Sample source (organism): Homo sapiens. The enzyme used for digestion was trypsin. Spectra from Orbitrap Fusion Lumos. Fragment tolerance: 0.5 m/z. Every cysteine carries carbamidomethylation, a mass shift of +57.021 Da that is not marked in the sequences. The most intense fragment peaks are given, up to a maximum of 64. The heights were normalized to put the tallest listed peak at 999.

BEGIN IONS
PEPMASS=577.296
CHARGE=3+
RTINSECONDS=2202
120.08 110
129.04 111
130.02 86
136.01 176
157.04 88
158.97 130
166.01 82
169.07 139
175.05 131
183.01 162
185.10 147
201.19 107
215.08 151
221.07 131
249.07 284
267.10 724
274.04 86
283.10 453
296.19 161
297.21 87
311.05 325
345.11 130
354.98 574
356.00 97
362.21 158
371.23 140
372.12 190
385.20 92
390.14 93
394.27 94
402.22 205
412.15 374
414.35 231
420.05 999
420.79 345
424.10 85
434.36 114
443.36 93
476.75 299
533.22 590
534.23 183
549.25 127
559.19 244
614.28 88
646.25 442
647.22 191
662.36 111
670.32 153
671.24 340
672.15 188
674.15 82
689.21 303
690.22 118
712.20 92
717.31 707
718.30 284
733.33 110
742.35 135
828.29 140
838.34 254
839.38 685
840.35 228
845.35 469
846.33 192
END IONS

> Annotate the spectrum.
157.04 = y1-H2O+; 175.05 = y1+; 215.08 = a2+; 267.10 = y4++; 274.04 = y2+; 372.12 = b3-H2O+; 390.14 = b3+; 402.22 = y3+; 443.36 = b8++; 533.22 = y4+; 534.23 = y4+ M+1; 646.25 = y5+; 647.22 = y5+ M+1; 671.24 = y12++ or b6-H2O+; 689.21 = b6+; 690.22 = b6+ M+1; 717.31 = y6+; 718.30 = y6+ M+1; 845.35 = y7+; 846.33 = y7+ M+1

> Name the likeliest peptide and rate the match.
EIM(+15.99)QNGPVQAIMQVR
Match probability: 0.99

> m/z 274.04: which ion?
The signal at m/z 274.04 corresponds to y2+, namely the last 2 residues (VR), charge 1+.